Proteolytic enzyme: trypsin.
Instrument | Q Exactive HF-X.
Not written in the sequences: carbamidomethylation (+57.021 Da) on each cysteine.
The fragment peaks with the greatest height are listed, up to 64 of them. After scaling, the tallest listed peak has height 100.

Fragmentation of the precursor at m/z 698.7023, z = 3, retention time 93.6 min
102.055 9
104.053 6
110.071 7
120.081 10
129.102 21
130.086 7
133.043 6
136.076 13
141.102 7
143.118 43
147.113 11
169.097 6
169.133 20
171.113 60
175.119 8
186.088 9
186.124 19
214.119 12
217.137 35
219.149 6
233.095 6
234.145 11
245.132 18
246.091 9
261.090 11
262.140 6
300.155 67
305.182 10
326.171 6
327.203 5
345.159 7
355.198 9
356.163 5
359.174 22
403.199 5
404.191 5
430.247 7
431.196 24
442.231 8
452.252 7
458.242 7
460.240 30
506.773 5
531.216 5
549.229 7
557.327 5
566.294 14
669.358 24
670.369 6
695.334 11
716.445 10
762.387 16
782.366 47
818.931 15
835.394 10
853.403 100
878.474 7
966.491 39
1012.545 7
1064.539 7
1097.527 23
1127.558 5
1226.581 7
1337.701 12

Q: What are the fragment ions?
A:
147.113 y(1) +K
262.140 y(2) +D
460.240 y(4) +PT
670.369 y(6) +PI
1012.545 y(9) +ERG
506.773 y(9)^2
1127.558 y(10) +D
1337.701 y(12) +PI
669.358 y(12)^2
762.387 y(14)^2 +GE
818.931 y(15)^2 +I
245.132 b(2) +IM
359.174 b(3) +N
458.242 b(4) +V
129.102 y(1)-H2O
130.086 y(1)-NH3
442.231 y(4)-H2O
355.198 y(7)-H2O^2
1064.539 b(10)-H2O
217.137 a(2)
430.247 a(4)
300.155 internal IGE
326.171 internal PID
327.203 internal NVI
345.159 internal MNV
102.055 imm. E
104.053 imm. M

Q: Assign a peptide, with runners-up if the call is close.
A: IMNVIGEPIDERGPIPTDK
Estimated confidence: 99%